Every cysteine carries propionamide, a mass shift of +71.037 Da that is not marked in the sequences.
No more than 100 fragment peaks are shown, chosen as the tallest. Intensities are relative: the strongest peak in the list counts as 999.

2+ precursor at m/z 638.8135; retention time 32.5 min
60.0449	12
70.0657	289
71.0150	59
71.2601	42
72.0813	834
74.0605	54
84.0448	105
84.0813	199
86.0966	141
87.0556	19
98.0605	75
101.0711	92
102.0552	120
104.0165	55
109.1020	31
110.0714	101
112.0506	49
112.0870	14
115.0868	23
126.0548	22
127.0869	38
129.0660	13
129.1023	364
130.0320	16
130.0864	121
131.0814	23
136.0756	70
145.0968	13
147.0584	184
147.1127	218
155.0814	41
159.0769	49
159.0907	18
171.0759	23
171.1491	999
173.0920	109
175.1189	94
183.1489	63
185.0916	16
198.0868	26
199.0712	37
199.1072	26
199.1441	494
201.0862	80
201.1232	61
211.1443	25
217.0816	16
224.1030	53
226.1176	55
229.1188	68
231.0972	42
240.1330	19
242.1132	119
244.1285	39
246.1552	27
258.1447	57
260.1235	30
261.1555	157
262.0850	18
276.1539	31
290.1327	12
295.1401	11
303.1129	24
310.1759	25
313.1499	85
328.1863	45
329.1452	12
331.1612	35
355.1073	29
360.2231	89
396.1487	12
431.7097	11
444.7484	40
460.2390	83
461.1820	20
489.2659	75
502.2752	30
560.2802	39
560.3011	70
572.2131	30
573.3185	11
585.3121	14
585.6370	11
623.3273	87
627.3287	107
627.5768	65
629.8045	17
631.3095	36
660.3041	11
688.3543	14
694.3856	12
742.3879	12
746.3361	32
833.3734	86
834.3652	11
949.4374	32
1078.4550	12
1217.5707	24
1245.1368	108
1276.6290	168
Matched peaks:
- y(1)+, 147.1127
- y(2)+, 261.1555
- y(3)+, 360.2231
- y(4)+, 489.2659
- y(5)+, 560.3011
- y(6)+, 688.3543
- y(7)++, 431.7097
- y(8)+, 949.4374
- b(2)+, 199.1441
- b(3)+, 328.1863
- y(1)-H2O+, 129.1023
- y(1)-NH3+, 130.0864
- y(2)-NH3+, 244.1285
- b(3)-H2O+, 310.1759
- a(2)+, 171.1491
- parent-H2O++, 629.8045
- internal AE-CO, 173.0920
- internal ES-H2O, 199.0712
- internal AE, 201.0862
- internal VE-CO, 201.1232
- internal ES, 217.0816
- internal VE, 229.1188
- internal SC, 262.0850
- internal CQ, 303.1129
- internal QAE, 329.1452
- internal SCQA, 461.1820
- S immonium, 60.0449
- V immonium, 72.0813
- E-H2O immonium, 84.0448
- K-NH3 immonium, 84.0813
- N immonium, 87.0556
- Q immonium, 101.0711
- E immonium, 102.0552
Matches:
- VVESCQAEVNK (prob. 0.99)
PTMs: only the fixed ones; Elemental formula: C52H89N15O20S; Calculated monoisotopic mass: 1275.6129 Da; Precursor error: -0.4 ppm; Intensity explained: 58%; Bond coverage: 9 of 10; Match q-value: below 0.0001; Protein match: BRISC complex subunit Abraxas 2 (ABRAXAS2, Q15018); Location: 233-243; Taxon: Homo sapiens; Measured neutral mass: 1275.612 Da; Order not fixed by the main ion series: none

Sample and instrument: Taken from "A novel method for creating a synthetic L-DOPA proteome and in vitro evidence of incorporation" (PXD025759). Source species: Homo sapiens. The sample: strain: SH-SY5Y; material: cell lysate tryptic digest (pooled, untreated cells); treatment: none (unconverted control digest); dose: none. The sample was digested using trypsin. Recorded on Q Exactive.